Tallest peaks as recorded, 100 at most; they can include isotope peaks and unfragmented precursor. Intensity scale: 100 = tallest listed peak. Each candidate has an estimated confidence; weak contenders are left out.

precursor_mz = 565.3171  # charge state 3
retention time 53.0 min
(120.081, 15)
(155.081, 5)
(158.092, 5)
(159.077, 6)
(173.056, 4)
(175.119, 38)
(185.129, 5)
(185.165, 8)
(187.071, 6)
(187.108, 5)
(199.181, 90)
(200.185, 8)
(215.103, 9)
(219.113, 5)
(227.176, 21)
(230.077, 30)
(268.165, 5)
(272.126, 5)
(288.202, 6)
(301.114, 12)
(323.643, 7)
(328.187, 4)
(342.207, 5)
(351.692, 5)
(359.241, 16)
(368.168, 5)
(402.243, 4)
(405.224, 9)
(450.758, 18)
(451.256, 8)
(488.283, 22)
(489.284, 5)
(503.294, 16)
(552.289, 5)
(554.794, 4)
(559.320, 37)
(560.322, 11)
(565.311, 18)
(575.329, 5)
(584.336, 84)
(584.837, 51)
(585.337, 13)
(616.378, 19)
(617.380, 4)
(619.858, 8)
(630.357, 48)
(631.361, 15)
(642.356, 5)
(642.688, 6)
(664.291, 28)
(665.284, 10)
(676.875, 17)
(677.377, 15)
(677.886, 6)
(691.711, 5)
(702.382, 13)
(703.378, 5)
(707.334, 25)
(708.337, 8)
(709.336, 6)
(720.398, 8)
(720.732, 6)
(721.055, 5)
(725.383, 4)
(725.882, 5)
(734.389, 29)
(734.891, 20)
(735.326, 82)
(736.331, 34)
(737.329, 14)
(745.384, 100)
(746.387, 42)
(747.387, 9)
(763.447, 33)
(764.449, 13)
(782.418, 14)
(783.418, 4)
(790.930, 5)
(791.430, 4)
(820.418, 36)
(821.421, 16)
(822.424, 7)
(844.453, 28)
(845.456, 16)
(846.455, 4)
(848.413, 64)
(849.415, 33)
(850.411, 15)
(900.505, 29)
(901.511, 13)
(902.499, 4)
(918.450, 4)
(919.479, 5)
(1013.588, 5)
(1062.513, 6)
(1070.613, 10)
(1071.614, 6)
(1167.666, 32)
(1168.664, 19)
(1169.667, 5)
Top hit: LLDGGAPGLHFITLNR
Estimated confidence: high
Mods: none
Molecular formula: C77H124N22O21
Intensity explained: 47%
Protein: Methylenetetrahydrofolate reductase (metF, Q0RNS4)
Organism: Frankia alni
Annotation: 199.18: a2; 584.34: y10++; 584.84: y10++ isotope; 175.12: y1; 559.32: precursor-H2O+++; 763.45: y6; 1167.67: y10; 230.08: int(DGG); 734.39: y14++; 900.51: y7; 227.18: b2; 734.89: y14++ isotope; 1168.66: y10 isotope; 616.38: y5; 450.76: y7++; 676.88: y13++; 503.29: y4; 677.38: y13++ isotope; 120.08: imm(F); 782.42: y15-NH3++; 764.45: y6 isotope; 901.51: y7 isotope; 585.34: y10++ 2nd isotope; 301.11: int(DGGA); 1070.61: y9; 405.22: int(PGLH); 200.19: a2 isotope; 451.26: y7++ isotope; 619.86: y11++; 1071.61: y9 isotope; 790.93: y15++; 268.17: int(PGL); 158.09: y1-NH3; 155.08: int(PG); 575.33: y10-H2O++; 552.29: int(PGLHF); 1169.67: y10 2nd isotope; 1013.59: y8; 725.88: y14-NH3++; 725.38: y14-H2O++; 617.38: y5 isotope; 402.24: y3; 791.43: y15++ isotope; 173.06: int(DG)
Probable second peptide in the scan: RMSMTGALVDAAEALR (3+, m/z 564.62): 288.20: y2; 359.24: y3; 488.28: y4; 630.36: y6; 664.29: b6; 735.33: b7; 745.38: y7; 844.45: y8; 848.41: b8; 1062.51: b10

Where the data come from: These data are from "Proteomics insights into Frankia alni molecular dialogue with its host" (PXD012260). Sample species: Frankia alni ACN14a. The sample: strain: ACN14a. Enzyme used for proteolysis: trypsin. Measured on Q Exactive.